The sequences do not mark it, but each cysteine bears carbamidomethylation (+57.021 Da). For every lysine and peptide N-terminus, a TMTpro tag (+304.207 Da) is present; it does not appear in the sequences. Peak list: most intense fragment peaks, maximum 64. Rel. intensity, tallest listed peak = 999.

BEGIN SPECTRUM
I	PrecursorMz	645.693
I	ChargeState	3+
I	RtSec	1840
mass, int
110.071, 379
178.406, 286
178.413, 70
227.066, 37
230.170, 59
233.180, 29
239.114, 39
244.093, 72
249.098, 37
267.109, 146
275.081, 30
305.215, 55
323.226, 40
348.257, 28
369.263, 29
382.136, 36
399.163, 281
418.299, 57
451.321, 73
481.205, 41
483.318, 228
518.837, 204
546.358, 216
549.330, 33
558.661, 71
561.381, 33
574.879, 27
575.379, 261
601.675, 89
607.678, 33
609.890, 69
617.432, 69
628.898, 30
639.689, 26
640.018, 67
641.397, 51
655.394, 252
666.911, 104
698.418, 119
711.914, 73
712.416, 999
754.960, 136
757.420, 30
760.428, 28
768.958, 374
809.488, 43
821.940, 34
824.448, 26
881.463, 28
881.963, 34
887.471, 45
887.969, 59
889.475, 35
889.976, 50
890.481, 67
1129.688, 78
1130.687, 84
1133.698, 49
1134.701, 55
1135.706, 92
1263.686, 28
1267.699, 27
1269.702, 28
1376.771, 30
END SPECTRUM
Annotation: 399.163 (y3), 369.263 (b1^2), 483.318 (b3^2), 518.837 (b4^2), 575.379 (b5^2), 655.394 (b6^2), 712.416 (b7^2), 768.958 (b8^2), 244.093 (y2-H2O), 382.136 (y3-NH3), 639.689 (prec-H2O^3), 640.018 (prec-NH3^3), 239.114 (internal HE-CO), 249.098 (internal HE-H2O), 267.109 (internal HE), 275.081 (internal CN), 110.071 (imm(H)), 305.215 (cleaved tag)
Candidate: KLDALCNIHEN, probability 99%
Formula: C71[13C]14H141N19[15N]4O25S
Calculated monoisotopic mass: 1934.0541 Da
Backbone bonds with an ion: 7 of 10
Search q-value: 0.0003

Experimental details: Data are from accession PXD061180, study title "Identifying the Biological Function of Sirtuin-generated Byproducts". In terms of species, the sample is from Homo sapiens. The digesting enzyme was trypsin. Instrument: Orbitrap Fusion Lumos, HCD.